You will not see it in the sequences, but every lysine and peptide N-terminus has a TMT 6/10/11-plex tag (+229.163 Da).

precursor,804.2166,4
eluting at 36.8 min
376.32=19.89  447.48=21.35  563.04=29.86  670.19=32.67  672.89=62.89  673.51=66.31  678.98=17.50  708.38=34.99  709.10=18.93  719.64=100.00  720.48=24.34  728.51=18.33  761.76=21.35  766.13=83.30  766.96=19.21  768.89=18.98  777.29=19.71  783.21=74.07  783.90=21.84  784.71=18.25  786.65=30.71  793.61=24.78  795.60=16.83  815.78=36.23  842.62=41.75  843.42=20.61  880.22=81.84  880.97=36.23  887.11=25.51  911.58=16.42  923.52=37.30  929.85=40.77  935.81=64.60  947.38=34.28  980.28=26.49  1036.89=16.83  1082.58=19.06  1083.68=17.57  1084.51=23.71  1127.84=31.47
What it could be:
1) GLQAQIASSGLTVEVDAPKSQDLAK - 90%
PTMs: only the fixed ones | Elemental formula: C132[13C]12H244N33[15N]3O45 | Calculated monoisotopic mass: 3212.8225 Da | Share of listed intensity explained: 49% | Bond coverage: 10 of 24 | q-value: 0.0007 | Taxon: Homo sapiens | Residues whose order the peaks leave open: G1-A7, S8-G10, D16-A17, P18-L23
Fragment annotation: 376.32 is y1 | 447.48 is y2 | 672.89 is y8^2 | 678.98 is b12^2 | 719.64 is b13-H2O^2 | 728.51 is b13^2 | 766.13 is y10^2 | 783.90 is b14-H2O^2 | 815.78 is y11^2 | 842.62 is b15^2 | 880.22 is y12^2 | 911.58 is b7 | 929.85 is y13^2 | 935.81 is b17^2 | 980.28 is y14^2 | 1036.89 is y15^2

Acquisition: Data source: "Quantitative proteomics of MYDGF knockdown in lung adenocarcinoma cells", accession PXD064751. The sample was prepared from Homo sapiens. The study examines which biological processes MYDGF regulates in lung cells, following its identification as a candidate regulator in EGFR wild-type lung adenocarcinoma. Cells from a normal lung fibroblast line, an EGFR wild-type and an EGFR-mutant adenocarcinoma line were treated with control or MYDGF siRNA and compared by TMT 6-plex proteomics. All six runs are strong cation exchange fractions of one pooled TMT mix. Peptides were generated by digestion with trypsin. How were the spectra acquired? On Orbitrap Fusion Lumos, using CID. Low-resolution MS/MS; allow 0.5 m/z on fragment masses.